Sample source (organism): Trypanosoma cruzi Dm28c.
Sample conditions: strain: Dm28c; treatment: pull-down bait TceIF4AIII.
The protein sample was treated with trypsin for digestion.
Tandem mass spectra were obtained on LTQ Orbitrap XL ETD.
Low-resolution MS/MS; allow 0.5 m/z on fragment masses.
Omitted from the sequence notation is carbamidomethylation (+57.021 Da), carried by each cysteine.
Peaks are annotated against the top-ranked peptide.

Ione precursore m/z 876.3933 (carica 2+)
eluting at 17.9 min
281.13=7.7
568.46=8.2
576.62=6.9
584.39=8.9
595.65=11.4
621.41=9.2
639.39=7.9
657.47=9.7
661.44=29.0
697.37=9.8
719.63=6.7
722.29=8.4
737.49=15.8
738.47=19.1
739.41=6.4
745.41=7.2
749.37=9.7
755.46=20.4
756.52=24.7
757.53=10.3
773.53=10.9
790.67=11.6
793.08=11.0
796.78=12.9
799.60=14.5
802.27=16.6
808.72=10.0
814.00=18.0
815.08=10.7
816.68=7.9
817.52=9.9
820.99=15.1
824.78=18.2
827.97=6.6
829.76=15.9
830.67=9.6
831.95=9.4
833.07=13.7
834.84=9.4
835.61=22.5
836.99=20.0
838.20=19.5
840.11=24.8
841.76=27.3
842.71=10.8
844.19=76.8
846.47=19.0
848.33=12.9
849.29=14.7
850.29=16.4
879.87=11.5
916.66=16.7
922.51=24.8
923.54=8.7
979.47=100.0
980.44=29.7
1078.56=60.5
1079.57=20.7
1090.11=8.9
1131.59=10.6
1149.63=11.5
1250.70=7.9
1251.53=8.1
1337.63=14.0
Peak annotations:
y9+: 661.44
y12+ +SSS: 922.51
y13+ +G: 979.47
y14+ +V: 1078.56
y15+ +A: 1149.63
y16+ +T: 1250.70
y17+ +S: 1337.63
b9+: 773.53
b8-NH3+: 657.47
b9-NH3+: 756.52
a9+: 745.41
b9-H2O+ or y19++: 755.46
b14-NH3+ or y15-H2O+: 1131.59
b9-NH3+ 13C: 757.53
y12+ 13C: 923.54
y13+ 13C: 980.44
y14+ 13C: 1079.57
Best hit: GNATASTAVGSSSGGGGGGDGK (0.99)
Modifications: none; Mass error: +0.1 ppm; Share of listed intensity explained: 38%; Cleavages seen: 7 of 21; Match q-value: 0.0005; Protein match: RNA helicase (TCDM_05235, V5BJB5); Order not shown by the fragments: G1-A5, G14-K22